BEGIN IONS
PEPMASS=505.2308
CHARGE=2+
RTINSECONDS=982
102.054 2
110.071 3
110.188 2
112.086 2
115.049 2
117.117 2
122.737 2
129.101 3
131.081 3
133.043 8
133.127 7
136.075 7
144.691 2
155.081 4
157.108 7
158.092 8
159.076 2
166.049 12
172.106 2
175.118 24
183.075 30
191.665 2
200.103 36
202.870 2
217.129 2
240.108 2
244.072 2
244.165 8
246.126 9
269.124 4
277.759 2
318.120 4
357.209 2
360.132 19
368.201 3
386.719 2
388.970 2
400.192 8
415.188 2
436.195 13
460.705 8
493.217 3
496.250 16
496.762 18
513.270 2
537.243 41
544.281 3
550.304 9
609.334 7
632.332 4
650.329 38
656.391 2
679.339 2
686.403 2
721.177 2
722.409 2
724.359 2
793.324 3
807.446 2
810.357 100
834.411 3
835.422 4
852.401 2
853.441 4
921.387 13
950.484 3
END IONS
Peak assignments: 175.118 = y1 +R | 436.195 = y3 +TC(+57.02) | 537.243 = y4 +T | 269.124 = y4 2+ | 650.329 = y5 +L | 810.357 = y6 +C(+57.02) | 200.103 = b2 +AQ | 360.132 = b3 +C(+57.02) | 157.108 = y1-H2O | 158.092 = y1-NH3 | 318.120 = y2-NH3 | 793.324 = y6-NH3 | 921.387 = y7-NH3 | 460.705 = y7-H2O 2+ | 183.075 = b2-NH3 | 172.106 = a2 | 112.086 = imm(R-NH3) | 133.043 = imm(C(cam))
Candidates:
1) AQC(+57.02)LTTC(+57.02)R 0.99
Modifications: carbamidomethylation on C3 and carbamidomethylation on C7; Elemental formula: C38H68N14O14S2; Calculated mass: 1008.4481 Da; Matched intensity: 66%; Bond coverage: 5 of 7; Protein: GATOR1 complex protein DEPDC5 (DEPDC5, O75140); Position in protein: 475-482; Species: Homo sapiens; Measured neutral mass: 1008.447 Da; Residues the ladder does not order: A1-Q2, T6-C7

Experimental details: Origin (species): Homo sapiens. Experimental condition: extract: whole proteome; method: triplex SILAC (light/medium/heavy), basic reversed-phase fractionation, Q Exactive; silac mix: light lenalidomide 1 uM, medium lenalidomide 10 uM, heavy DMSO; fraction: 11. Protease used: trypsin. Fragmentation technique: HCD.